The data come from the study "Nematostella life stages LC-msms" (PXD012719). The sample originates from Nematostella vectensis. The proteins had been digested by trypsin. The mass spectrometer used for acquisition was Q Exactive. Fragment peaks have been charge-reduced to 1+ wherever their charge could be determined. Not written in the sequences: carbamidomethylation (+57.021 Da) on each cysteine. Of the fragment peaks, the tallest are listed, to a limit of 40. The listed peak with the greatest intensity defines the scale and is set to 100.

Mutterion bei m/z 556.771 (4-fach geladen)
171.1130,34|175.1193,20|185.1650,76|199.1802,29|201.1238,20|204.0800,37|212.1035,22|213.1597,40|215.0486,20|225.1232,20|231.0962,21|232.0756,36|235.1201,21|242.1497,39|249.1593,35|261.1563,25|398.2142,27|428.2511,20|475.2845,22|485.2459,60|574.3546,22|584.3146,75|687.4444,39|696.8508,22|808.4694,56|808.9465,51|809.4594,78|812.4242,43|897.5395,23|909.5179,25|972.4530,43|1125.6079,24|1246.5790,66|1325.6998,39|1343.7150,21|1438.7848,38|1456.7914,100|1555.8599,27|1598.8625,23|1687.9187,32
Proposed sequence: LQETLSSHN[Deamidated]GAICDLVSHGGK
P(correct): 0.75
Close rivals: anything else (0.25)
Precursor neutral mass: 2223.055 Da
Marked peaks: y6+ at 584.31, y5+ at 485.25, y9+ at 972.45, y8+ at 812.42, b2+ at 242.15, y4+ at 398.21, y3+ at 261.16, b2-NH3+ at 225.12